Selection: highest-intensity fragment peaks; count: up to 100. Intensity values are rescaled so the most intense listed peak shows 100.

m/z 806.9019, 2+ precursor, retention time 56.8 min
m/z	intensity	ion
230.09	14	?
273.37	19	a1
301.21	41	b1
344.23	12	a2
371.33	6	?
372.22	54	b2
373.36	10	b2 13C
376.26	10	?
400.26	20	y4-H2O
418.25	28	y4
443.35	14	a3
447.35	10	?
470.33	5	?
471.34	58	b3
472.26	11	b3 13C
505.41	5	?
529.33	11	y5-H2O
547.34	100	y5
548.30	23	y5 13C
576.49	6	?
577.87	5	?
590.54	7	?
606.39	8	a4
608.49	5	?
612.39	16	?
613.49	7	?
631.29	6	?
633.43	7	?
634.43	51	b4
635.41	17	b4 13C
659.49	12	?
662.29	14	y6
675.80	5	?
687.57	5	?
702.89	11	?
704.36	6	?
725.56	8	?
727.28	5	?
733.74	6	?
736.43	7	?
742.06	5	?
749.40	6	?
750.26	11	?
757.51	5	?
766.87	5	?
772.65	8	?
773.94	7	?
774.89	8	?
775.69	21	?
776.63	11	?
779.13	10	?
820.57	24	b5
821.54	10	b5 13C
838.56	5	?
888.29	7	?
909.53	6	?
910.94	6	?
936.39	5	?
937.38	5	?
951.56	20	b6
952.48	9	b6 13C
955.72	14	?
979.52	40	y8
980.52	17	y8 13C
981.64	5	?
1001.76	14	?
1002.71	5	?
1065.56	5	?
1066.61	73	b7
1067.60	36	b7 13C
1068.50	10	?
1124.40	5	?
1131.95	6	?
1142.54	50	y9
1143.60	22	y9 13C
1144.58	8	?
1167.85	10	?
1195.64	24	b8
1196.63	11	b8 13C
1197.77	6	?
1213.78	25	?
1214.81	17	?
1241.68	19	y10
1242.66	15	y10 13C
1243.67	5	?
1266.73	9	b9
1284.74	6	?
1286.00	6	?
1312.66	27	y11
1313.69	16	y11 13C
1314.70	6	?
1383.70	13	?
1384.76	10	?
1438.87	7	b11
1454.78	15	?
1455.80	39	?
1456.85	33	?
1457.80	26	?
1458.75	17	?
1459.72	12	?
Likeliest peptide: [TMT6plex]-AAVYWMDEATAR
Probability: 0.99
Other contenders: none
Chemical formula: C69[13C]4H110N17[15N]O21S
Theoretical neutral mass: 1611.7918 Da
Precursor error: -1.6 ppm
Cleavages seen: 10 of 11
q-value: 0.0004
Observed mass: 1611.789 Da

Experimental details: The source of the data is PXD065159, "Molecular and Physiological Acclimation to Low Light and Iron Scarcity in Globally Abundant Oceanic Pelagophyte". Taxonomy: Pelagomonas calceolata. Proteolysis: trypsin. Instrument: LTQ Orbitrap Velos; fragmentation: CID. Expect fragment mass errors of up to 0.5 m/z.